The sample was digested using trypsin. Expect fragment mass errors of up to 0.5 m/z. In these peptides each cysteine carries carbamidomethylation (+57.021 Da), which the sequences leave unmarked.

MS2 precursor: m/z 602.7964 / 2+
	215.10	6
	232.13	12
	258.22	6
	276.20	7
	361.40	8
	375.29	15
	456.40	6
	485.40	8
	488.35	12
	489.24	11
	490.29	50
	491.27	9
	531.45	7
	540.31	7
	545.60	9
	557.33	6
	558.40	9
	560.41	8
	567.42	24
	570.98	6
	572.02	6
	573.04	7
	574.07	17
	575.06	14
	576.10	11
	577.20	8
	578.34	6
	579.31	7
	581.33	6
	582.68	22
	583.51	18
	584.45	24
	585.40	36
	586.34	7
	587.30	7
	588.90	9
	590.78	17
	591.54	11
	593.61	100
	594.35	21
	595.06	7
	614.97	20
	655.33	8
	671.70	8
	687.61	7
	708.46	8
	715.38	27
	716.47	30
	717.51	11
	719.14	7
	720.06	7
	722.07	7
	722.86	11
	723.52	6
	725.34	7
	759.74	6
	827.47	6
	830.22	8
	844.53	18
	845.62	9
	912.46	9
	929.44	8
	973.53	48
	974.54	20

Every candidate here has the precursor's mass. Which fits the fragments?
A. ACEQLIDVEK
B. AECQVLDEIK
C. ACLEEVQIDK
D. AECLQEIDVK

Option: A; peptide: ACEQLIDVEK. In terms of matched b and y ions, the counts are 13 for A, 5 for B, 5 for C and 3 for D.

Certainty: 99%
Fragment assignments:
- b2-NH3, 215.10
- b2, 232.13
- y2-H2O, 258.22
- y2, 276.20
- y3, 375.29
- b4, 489.24
- y4, 490.29
- y4 isotope, 491.27
- y9^2+, 567.42
- y5-H2O or b5-NH3, 585.40
- parent-H2O^2+, 593.61
- b6, 715.38
- y6, 716.47
- y6 isotope, 717.51
- y7-NH3, 827.47
- y7, 844.53
- y7 isotope, 845.62
- b8-NH3, 912.46
- b8, 929.44
- y8, 973.53
- y8 isotope, 974.54